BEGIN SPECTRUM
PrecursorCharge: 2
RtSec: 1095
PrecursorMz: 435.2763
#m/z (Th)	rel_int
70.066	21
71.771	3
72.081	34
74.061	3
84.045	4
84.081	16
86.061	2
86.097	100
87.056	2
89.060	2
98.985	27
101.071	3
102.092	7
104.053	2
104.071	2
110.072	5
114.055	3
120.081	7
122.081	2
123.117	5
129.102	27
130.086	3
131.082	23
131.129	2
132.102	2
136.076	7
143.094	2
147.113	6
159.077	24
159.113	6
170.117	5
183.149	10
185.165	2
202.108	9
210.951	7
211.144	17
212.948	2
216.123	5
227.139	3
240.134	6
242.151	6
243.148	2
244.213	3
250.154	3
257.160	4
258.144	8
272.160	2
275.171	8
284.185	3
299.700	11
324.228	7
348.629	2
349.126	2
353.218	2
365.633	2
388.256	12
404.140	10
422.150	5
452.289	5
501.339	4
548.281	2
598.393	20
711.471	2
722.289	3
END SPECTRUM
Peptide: SALPIIQK - very high, 99%
Modified residues: none | Elemental formula: C40H72N10O11 | Theoretical neutral mass: 868.5382 Da | Explained intensity: 63% | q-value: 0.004 | From protein: Perilipin-2 (PLIN2, Q99541) | Organism: Homo sapiens | Observed mass: 868.538 Da | Residues the ladder does not order: S1-A2
What each peak is: imm L/I at 86.10 | y1-H2O at 129.10 | b2 at 159.08 | a2 at 131.08 | imm P at 70.07 | y5 at 598.39 | int LP at 211.14 | imm K-NH3 at 84.08 | y3 at 388.26 | y5++ at 299.70 | int LP-CO at 183.15 | y2-NH3 at 258.14 | y2 at 275.17 | int LPI at 324.23 | int IQ at 242.15 | y1 at 147.11 | int PIIQ at 452.29 | y4 at 501.34 | imm Q-NH3 at 84.05 | y2-H2O at 257.16 | y1-NH3 at 130.09 | imm Q at 101.07 | y6 at 711.47 | b3 at 272.16

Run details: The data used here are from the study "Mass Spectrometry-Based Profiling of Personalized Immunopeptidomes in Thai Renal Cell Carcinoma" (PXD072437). Organism(s): Homo sapiens. Experimental condition: material: kidney tumour tissue; clinical group: renal cell carcinoma; extract: HLA class I immunopeptides (W6/32 immunoprecipitation); fraction: 2. A protease was not used on the sample before the peptides were measured. Run on Q Exactive HF.